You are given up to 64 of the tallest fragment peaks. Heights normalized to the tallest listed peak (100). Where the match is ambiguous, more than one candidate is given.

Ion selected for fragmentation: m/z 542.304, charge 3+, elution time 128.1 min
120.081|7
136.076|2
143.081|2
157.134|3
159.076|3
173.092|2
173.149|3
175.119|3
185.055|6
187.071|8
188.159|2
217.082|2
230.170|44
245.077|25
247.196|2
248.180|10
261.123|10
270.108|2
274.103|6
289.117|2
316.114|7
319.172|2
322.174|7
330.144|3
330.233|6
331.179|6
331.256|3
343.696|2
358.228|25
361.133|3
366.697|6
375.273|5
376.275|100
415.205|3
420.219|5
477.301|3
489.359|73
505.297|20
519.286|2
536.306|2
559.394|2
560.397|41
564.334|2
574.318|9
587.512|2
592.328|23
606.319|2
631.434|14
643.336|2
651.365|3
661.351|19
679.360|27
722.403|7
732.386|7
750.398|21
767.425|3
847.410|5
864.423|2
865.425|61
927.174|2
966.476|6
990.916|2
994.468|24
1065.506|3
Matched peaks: 376.28 y1+, 489.36 y2+, 560.40 y3+, 631.43 y4+, 358.23 b1+, 505.30 b2+, 592.33 b3+, 679.36 b4+, 750.40 b5+, 865.43 b6+, 994.47 b7+, 1065.51 b8+, 574.32 b3-H2O+, 661.35 b4-H2O+, 732.39 b5-H2O+, 847.41 b6-H2O+, 330.23 a1+, 477.30 a2+, 564.33 a3+, 651.37 a4+, 722.40 a5+, 966.48 a7+, 143.08 internal AA, 159.08 internal SA, 187.07 internal AD, 217.08 internal DE-CO, 245.08 internal DE, 274.10 internal SAD, 316.11 internal ADE, 361.13 internal SSAD, 120.08 imm(F), 230.17 tag ion
Potential peptides:
1. [TMT6plex]-QFSSADEAALK[TMT6plex]: 99%
PTMs: a TMT 6/10/11-plex tag on the N-terminus and a TMT 6/10/11-plex tag on K11 | Monoisotopic mass: 1623.8874 Da | Intensity explained: 85% | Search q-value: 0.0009 | Protein: Methylcrotonoyl-CoA carboxylase beta chain, mitochondrial (MCCC2, Q9HCC0)

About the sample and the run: Sample source (organism): Homo sapiens. Conditions of this sample: material: lung tissue; clinical group: never-smoker lung adenocarcinoma without EGFR or ALK alteration; extract: tryptic peptides, high-pH reversed-phase fraction, global proteome; fraction: 11. The proteins underwent trypsin digestion. Fragmentation by HCD; spectra measured on Q Exactive.